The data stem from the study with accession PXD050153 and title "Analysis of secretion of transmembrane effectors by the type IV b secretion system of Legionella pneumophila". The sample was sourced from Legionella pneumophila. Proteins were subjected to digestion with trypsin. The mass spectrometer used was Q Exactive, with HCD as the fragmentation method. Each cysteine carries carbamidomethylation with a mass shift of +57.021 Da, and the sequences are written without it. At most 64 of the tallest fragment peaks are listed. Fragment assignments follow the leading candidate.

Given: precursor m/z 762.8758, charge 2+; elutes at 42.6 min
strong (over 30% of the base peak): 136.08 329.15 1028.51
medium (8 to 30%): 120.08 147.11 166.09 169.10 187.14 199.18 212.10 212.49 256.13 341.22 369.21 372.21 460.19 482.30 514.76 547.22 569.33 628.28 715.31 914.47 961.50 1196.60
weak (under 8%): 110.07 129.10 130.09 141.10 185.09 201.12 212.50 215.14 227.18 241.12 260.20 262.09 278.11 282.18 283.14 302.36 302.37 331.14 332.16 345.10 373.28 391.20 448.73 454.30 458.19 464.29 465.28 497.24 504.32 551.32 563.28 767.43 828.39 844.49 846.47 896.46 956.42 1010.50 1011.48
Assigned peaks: y1 +F = 166.09, y2 +Y = 329.15, y4 +PA = 497.24, y8 = 956.42, b2 +SP = 185.09, b3 +A = 256.13, b4 +I = 369.21, b5 +L = 482.30, b6 +S = 569.33, b8 +PT = 767.43, b9 +M(+15.99) = 914.47, b10 +N = 1028.51, b12 +PA = 1196.60, b5-H2O = 464.29, b6-H2O = 551.32, b9-H2O = 896.46, b10-H2O = 1010.50, b10-NH3 = 1011.48, a4 = 341.22, a5 = 454.30, int PA-CO = 141.10, int PA = 169.10, int IL-CO = 199.18, int LS = 201.12, int NP = 212.10, int IL = 227.18, int M(+15.99)N = 262.09, int PAI = 282.18, int NPA = 283.14, int PAY = 332.16, int PTM(+15.99)N = 460.19, int PTM(+15.99)NPA = 628.28, imm(F) = 120.08, imm(Y) = 136.08
Matches:
1) SPAILSPTM(+15.99)NPAYF: 70%
2) SPAIISPTM(+15.99)NPAYF: 30%
These differ only by I and L, which have the same mass.